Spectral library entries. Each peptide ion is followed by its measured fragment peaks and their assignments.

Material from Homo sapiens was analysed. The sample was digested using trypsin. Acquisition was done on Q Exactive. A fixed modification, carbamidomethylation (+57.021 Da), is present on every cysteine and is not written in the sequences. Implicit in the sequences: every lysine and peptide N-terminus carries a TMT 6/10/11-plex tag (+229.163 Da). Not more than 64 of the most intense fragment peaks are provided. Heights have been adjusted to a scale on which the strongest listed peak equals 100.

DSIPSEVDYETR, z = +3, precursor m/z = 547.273
	110.071=74
	115.086=9
	116.070=7
	120.080=10
	136.075=63 <immonium Y>
	144.101=7
	158.092=19 <y1-NH3>
	159.091=7
	167.081=20 <internal PS-H2O>
	170.081=12
	172.096=16
	175.119=47 <y1>
	183.112=13 <internal SI-H2O>
	184.097=19
	185.091=12 <internal PS>
	198.075=28
	199.071=9 <internal SE-H2O>
	199.107=18
	201.123=9 <internal SI>
	211.107=11 <internal EV-H2O>
	217.081=9 <internal SE>
	227.102=19
	229.100=10
	229.117=8 <internal EV>
	230.170=87 <intact tag>
	245.076=7
	247.128=21
	251.102=21 <internal DY-CO>
	259.140=16 <y2-NH3>
	268.128=6
	273.211=9
	276.166=39 <y2>
	279.096=7 <internal DY>
	293.113=10 <internal YE>
	296.123=9 <internal PSE-H2O>
	304.148=10
	314.134=8 <internal PSE>
	318.165=12
	345.196=38 <b1>
	376.275=77
	404.234=44 <a2>
	414.218=6 <b2-H2O>
	416.233=24
	432.228=100 <b2>
	432.257=7
	487.308=19
	505.318=16
	517.318=46 <a3>
	527.302=8 <b3-H2O>
	532.300=7
	544.292=7
	545.313=61 <b3>
	551.301=8
	562.354=8
	568.272=35 <y4>
	579.297=38
	650.372=10
	678.365=32
	683.298=23 <y5>
	711.386=10 <b5-H2O>
	729.399=10 <b5>
	777.431=7
	782.368=11 <y6>
	998.441=10 <y8>
P(correct): 0.99

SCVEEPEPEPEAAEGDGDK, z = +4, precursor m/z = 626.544
	110.071=24
	115.086=7
	136.075=14
	158.092=7
	172.096=11
	173.055=11
	175.118=28
	181.097=7
	187.144=11
	199.107=49
	200.091=8
	201.086=11
	209.091=12
	227.102=100
	229.117=7
	230.169=50 <intact tag>
	241.081=10
	241.645=7
	246.155=7 <y2²⁺>
	252.133=9
	259.092=7
	280.129=9 <internal PEA-H2O>
	283.128=18
	284.087=7
	298.139=45 <internal PEA>
	301.138=7
	303.049=89
	317.201=14 <b1>
	324.154=9 <internal PEP>
	338.133=11
	345.223=28
	369.176=11 <internal PEAA>
	376.275=90 <y1>
	449.236=18 <a2>
	453.197=20 <internal EPEP>
	477.232=55 <b2>
	482.282=26
	491.301=17 <y2>
	524.234=8 <internal PEPEA>
	548.326=50 <y3>
	576.299=43 <b3>
	595.366=19
	663.349=15 <y4>
	677.347=20 <a4>
	702.357=7 <y5-H2O>
	705.342=70 <b4>
	710.393=10
	711.394=11
	720.313=8
	720.371=34 <y5>
	721.316=9
	786.341=8
	806.388=22 <a5>
	821.361=17
	822.364=26
	825.418=11
	826.422=21
	834.384=53 <b5>
	849.413=10 <y6>
	920.448=10 <y7>
	937.454=7
	955.465=13
	991.488=7 <y8>
	1060.480=15 <b7>
P(correct): 0.99

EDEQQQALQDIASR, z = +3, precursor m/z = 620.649
	110.071=19
	116.070=10
	120.081=20
	136.075=22
	155.081=18
	157.097=10
	157.133=10
	158.092=20 <y1-NH3>
	167.081=8
	175.119=98 <y1>
	184.060=12
	198.075=9
	201.123=11 <internal DI-CO>
	229.118=9 <internal DI>
	230.170=64 <intact tag>
	239.113=9
	240.097=29
	241.082=9
	244.092=22 <internal QD>
	245.123=10 <y2-NH3>
	247.083=12
	262.150=12 <y2>
	267.097=43
	285.107=70
	303.118=15
	312.177=8
	314.674=10
	316.161=9 <y3-NH3>
	331.218=10 <a1>
	333.187=19 <y3>
	340.149=9
	345.196=12
	357.176=20 <internal LQD>
	359.212=30 <b1>
	376.275=39
	446.271=56 <y4>
	449.216=12
	472.295=15
	473.327=14
	474.238=88 <b2>
	513.293=11
	531.288=20
	561.299=27 <y5>
	573.343=12
	575.286=25 <a3>
	603.281=77 <b3>
	603.403=8
	611.312=9
	628.340=100
	645.328=10
	657.375=10
	672.330=11 <y6-NH3>
	689.356=29 <y6>
	703.343=17 <a4>
	731.338=59 <b4>
	791.403=43
	793.339=19
	802.439=24 <y7>
	831.400=10 <a5>
	859.399=18 <b5>
	873.478=25 <y8>
	883.361=11
	922.441=12
	1085.516=13
P(correct): 0.99